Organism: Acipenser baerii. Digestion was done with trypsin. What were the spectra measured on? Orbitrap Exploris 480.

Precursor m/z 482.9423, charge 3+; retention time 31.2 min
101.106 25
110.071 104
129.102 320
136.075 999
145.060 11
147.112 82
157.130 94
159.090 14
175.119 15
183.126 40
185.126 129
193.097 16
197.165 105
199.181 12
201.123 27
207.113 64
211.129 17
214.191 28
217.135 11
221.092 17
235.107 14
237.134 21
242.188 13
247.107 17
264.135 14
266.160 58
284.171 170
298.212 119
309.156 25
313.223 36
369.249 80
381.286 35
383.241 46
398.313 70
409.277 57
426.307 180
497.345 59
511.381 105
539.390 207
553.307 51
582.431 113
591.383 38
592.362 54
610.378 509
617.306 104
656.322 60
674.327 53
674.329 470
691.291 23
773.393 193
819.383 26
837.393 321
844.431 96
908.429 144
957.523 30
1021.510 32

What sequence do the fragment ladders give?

A precursor at m/z 482.9423 with charge 3+ means a neutral mass of 1445.805 Da.

y ions, from the C-terminus, starting at water plus a proton (19.018):
y1 147.112: +128.094 = K
y2 284.171: +137.059 = H
y3 383.241: +99.070 = V
y5 617.306: +234.065 = tentatively M(+15.99) + S, order unknown
y6 674.329: +57.023 = G
y7 837.393: +163.064 = Y
y8 908.429: +71.036 = A
y9 1021.510: +113.081 = L/I
The last y ion falls 425.30 short of MH+, which corresponds to a gap, not read here

From the N-terminus, the b series, with one proton (1.007) as its origin:
b2 242.188: +241.181 = tentatively K + L/I, order unknown
b3 313.223: +71.035 = A
b4 426.307: +113.084 = L/I
b5 539.390: +113.083 = L/I

Putting the steps together: [gap 241.181]ALLAYG[gap 234.065]VHK. This is not a full sequence. Read L as L or I.

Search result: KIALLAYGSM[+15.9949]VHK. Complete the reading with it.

241.181 = KI (calculated 241.179)
234.065 = SM[+15.9949] (calculated 234.067)
Peptide mass: 1445.806 Da (calculated).

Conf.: 0.99
Fragment assignments: a1 at 101.106; immonium H at 110.071; y1-H2O at 129.102; immonium Y at 136.075; internal GS at 145.060; y1 at 147.112; internal YG-CO at 193.097; internal AY-CO at 207.113; a2 at 214.191; internal YG at 221.092; internal AY at 235.107; internal VH at 237.134; b2 at 242.188; y2-H2O at 266.160; y2 at 284.171; internal IAL at 298.212; y5^2 at 309.156; b3 at 313.223; internal ALLA at 369.249; y3 at 383.241; a4 at 398.313; b4-NH3 at 409.277; b4 at 426.307; b5 at 539.390; y5-CH4SO at 553.307; y5 at 617.306; y6-H2O at 656.322; y6 at 674.329; y7-CH4SO at 773.393; y7-H2O at 819.383; y7 at 837.393; y8-CH4SO at 844.431; y8 at 908.429; y9 at 1021.510